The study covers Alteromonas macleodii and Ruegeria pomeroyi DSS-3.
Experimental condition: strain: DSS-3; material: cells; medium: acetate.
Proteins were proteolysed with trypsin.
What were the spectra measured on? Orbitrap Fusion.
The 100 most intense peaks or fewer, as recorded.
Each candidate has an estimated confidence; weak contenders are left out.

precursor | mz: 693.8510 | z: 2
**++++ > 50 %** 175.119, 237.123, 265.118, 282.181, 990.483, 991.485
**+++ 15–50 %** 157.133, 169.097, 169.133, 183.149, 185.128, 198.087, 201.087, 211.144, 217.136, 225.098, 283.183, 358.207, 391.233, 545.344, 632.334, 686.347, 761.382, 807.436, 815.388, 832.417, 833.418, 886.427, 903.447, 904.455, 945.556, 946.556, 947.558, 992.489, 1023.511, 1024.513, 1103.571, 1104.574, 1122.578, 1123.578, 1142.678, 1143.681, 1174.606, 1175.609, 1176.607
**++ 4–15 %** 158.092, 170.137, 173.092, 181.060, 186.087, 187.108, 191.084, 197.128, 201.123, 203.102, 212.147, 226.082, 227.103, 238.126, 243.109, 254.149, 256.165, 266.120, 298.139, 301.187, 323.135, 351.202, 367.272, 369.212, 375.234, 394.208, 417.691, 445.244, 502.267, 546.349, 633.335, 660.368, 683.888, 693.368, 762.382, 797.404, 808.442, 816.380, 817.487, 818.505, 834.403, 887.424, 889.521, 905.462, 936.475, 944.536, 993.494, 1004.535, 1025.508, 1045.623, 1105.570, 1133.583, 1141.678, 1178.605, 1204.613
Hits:
- TYVSEFDAVTVR [99%]
Elemental formula: C62H95N15O21 | Calculated mass: 1385.6827 Da | Precursor error: +3.4 ppm | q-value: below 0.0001 | Protein match: Transcription-repair-coupling factor (mfd, Q5LRQ1) | Species: Ruegeria pomeroyi | Residues whose order the peaks leave open: T1-Y2, A8-V9, T10-V11
Assigned peaks:
ion	m/z
y1+	175.119
y3+	375.234
y5+	545.344
y6+	660.368
y7+	807.436
y8+	936.475
y9+	1023.511
y10+	1122.578
b2+	265.118
y1-NH3+	158.092
y3-NH3+	358.207
y10-H2O+	1104.574
a2+	237.123
a2+ iso1	238.126
b2+ iso1	266.120
y5+ iso1	546.349
y7+ iso1	808.442
y9+ iso1	1024.513
y9+ iso2	1025.508
y10-H2O+ iso1	1105.570
y10+ iso1	1123.578